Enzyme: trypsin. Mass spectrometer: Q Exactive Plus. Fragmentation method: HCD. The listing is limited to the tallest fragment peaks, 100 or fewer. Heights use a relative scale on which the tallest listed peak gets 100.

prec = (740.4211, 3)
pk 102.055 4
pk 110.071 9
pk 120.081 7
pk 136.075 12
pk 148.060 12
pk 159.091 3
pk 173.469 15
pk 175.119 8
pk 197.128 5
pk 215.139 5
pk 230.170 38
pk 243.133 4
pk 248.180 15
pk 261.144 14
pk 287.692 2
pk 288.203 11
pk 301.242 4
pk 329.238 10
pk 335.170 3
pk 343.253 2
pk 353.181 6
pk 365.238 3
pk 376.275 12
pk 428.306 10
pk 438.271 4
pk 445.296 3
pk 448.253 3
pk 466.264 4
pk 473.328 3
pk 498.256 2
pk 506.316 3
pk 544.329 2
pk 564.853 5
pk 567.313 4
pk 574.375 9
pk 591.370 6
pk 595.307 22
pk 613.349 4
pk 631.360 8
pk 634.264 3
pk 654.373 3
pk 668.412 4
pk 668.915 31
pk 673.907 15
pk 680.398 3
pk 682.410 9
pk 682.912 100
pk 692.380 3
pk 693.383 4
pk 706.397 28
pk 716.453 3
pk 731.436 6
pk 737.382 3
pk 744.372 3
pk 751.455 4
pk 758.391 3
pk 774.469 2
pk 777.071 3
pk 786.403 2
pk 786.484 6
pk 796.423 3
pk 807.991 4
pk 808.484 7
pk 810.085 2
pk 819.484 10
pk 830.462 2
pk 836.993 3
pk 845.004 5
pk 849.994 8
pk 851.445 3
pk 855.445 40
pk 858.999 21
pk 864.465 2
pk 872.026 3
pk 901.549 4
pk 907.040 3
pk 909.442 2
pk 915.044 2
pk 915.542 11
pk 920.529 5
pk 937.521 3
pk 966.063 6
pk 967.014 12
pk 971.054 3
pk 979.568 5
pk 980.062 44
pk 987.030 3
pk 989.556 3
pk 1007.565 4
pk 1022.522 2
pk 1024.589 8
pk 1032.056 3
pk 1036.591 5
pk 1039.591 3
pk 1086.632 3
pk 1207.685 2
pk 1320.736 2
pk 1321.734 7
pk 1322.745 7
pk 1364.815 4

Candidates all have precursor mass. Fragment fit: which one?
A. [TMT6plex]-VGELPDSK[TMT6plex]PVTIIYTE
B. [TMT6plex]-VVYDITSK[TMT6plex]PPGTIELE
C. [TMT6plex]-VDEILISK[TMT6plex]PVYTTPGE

The answer is [TMT6plex]-VVYDITSK[TMT6plex]PPGTIELE, option B.

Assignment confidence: high
Fragment ions: 148.060 is y1 +E; 261.144 is y2 +L; 758.391 is y7; 855.445 is y8 +P; 329.238 is b1 +[TMT6plex]-V; 428.306 is b2 +V; 591.370 is b3 +Y; 706.397 is b4 +D; 819.484 is b5 +I; 920.529 is b6 +T; 1007.565 is b7 +S; 1364.815 is b8 +K[TMT6plex]; 682.912 is b8^2; 731.436 is b9^2 +P; 858.999 is b12^2 +PGT; 915.542 is b13^2 +I; 980.062 is b14^2 +E; 243.133 is y2-18; 692.380 is y11-17^2; 989.556 is b7-18; 673.907 is b8-18^2; 849.994 is b12-18^2; 971.054 is b14-18^2; 301.242 is a1; 979.568 is a7; 197.128 is int IT-18; 215.139 is int IT; 353.181 is int PPGT; 445.296 is int SK[TMT6plex]; 466.264 is int PPGTI; 498.256 is int PGTIE; 595.307 is int PPGTIE; 102.055 is immonium E; 136.075 is immonium Y; 230.170 is intact tag